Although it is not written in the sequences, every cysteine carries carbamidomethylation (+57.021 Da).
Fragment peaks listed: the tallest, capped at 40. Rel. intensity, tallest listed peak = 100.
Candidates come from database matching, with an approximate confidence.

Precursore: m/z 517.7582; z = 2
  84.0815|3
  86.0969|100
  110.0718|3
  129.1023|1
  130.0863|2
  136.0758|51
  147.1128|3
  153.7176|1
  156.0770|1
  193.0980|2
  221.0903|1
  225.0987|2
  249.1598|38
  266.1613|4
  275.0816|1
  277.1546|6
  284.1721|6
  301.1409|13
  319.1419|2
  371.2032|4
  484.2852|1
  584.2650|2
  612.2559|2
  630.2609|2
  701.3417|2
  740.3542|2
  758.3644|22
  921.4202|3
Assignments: 86.0969 -> imm L/I, 136.0758 -> imm Y, 249.1598 -> a2, 758.3644 -> y7, 284.1721 -> y2, 277.1546 -> b2, 371.2032 -> y3, 266.1613 -> y2-H2O, 921.4202 -> y8, 84.0815 -> imm K-NH3, 147.1128 -> y1, 110.0718 -> imm H, 130.0863 -> y1-NH3, 225.0987 -> internal-SH, 701.3417 -> y6, 193.0980 -> internal-YG-CO, 740.3542 -> y7-H2O, 275.0816 -> internal-GGC, 484.2852 -> y4, 129.1023 -> y1-H2O, 221.0903 -> internal-YG
Peptide candidates:
1. IYGGCLSHK | 99%
Bond coverage: 7 of 8; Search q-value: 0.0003; Taxon: Chlamydomonas reinhardtii; Residues whose order the peaks leave open: G4-C5

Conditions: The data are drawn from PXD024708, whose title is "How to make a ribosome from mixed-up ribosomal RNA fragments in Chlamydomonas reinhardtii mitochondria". Organism of origin: Chlamydomonas reinhardtii. Digestion of the proteins employed trypsin. The instrument in this experiment was Q Exactive.